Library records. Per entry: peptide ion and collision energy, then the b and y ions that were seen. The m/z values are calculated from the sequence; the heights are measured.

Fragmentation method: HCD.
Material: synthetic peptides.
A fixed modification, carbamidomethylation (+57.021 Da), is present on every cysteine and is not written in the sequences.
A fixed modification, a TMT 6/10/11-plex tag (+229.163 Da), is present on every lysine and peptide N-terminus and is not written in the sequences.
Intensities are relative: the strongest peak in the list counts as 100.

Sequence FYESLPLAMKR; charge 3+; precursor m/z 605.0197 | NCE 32
175.119 66 y1
266.692 5 y2^2
332.212 5 y3^2
367.731 9 y4^2
377.239 44 b1
472.799 100 y6^2
529.341 16 y7^2
532.377 4 y2
540.302 27 b2
572.857 90 y8^2
637.379 28 y9^2
663.417 8 y3
669.345 47 b3
718.910 86 y10^2
734.454 12 y4
756.377 69 b4
819.970 66 b10^2
847.539 7 y5
869.461 78 b5
944.591 46 y6
1057.675 4 y7
1079.597 6 b7
1144.707 5 y8
1281.675 3 b9

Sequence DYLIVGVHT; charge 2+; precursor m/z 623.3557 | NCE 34
257.124 100 y2
345.197 14 b1
356.193 3 y3
413.214 10 y4
508.260 16 b2
512.283 4 y5
563.827 13 b8^2
621.345 53 b3
625.367 1 y6
734.429 48 b4
833.497 19 b5
890.518 67 b6
989.587 30 b7

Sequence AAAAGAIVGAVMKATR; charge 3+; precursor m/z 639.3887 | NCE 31
175.119 34 y1
301.207 22 b1
347.204 6 y3
372.244 14 b2
418.255 4 y5^2
443.282 12 b3
467.789 8 y6^2
503.307 7 y7^2
514.319 11 b4
531.818 16 y8^2
571.340 21 b5
581.352 30 y9^2
642.377 100 b6
673.413 4 y11^2
701.924 15 y12^2
704.462 7 y4
737.442 20 y13^2
755.461 45 b7
772.961 21 y14^2
785.481 5 b13^2
808.479 30 y15^2
821.000 8 b14^2
835.502 14 y5
854.530 4 b8
871.524 25 b15^2
911.551 4 b9
934.571 8 y6
1005.608 5 y7
1062.629 24 y8
1161.698 8 y9

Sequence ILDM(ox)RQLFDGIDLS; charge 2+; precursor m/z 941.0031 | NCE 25
219.134 1 y2
343.254 14 b1
456.338 7 b2
504.266 2 y5
558.326 2 b7^2
571.365 64 b3
619.293 2 y6
631.860 6 b8^2
689.374 100 b9^2
717.884 4 b10^2
718.401 4 b4
766.362 2 y7
774.426 14 b11^2
831.940 76 b12^2
874.502 3 b5
888.482 34 b13^2
1115.644 1 b7
1310.641 9 y11
1377.740 1 b9

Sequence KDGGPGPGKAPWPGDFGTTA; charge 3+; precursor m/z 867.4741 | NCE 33
191.103 30 y2
292.150 5 y3
294.218 3 b1^2
351.731 65 b2^2
380.242 4 b3^2
408.753 15 b4^2
457.279 9 b5^2
485.790 20 b6^2
496.240 5 y5
534.316 4 b7^2
562.827 4 b8^2
587.428 9 b1
741.456 73 b9^2
759.477 4 b3
765.341 69 y8
776.974 100 b10^2
815.925 3 y14^2
816.498 16 b4
825.501 15 b11^2
918.540 94 b12^2
951.421 4 y9
970.572 11 b6
995.578 6 b14^2
1048.473 5 y10
1053.091 30 b15^2
1124.646 1 b8
1126.625 6 b16^2
1155.136 9 b17^2
1205.660 4 b18^2
1552.941 3 b10

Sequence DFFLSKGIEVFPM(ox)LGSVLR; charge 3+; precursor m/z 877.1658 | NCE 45
175.119 60 y1
288.203 9 y2
345.197 89 b1
387.271 12 y3
474.303 7 y4
492.266 53 b2
531.325 17 y5
598.858 19 b6^2
627.368 49 b7^2
639.334 73 b3
644.409 21 y6
683.910 30 b8^2
748.432 100 b9^2
752.418 40 b4
791.444 2 y7
797.966 34 b10^2
839.450 21 b5
888.497 1 y8
920.026 2 b12^2
939.540 1 y15^2
1069.616 2 y17^2
1078.597 1 b15^2
1196.708 3 b6
1253.729 5 b7
1366.813 2 b8
1495.856 4 b9
1594.925 1 b10

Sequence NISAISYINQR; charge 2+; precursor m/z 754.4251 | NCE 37
175.119 68 y1
303.178 13 y2
344.213 100 b1
417.220 14 y3
457.297 39 b2
530.305 9 y4
544.329 40 b3
615.366 59 b4
693.368 12 y5
728.450 38 b5
780.400 24 y6
815.482 50 b6
893.484 16 y7
964.521 19 y8
978.546 19 b7
1051.553 60 y9
1091.630 12 b8
1164.637 30 y10
1205.673 5 b9

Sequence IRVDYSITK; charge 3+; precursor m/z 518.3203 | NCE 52
250.181 61 b2^2
343.254 45 b1
357.229 100 b4^2
376.276 49 y1
438.761 3 b5^2
477.323 60 y2
499.355 12 b2
590.407 8 y3
598.424 5 b3
677.440 8 y4
713.451 34 b4
840.503 3 y5
876.514 4 b5
963.546 5 b6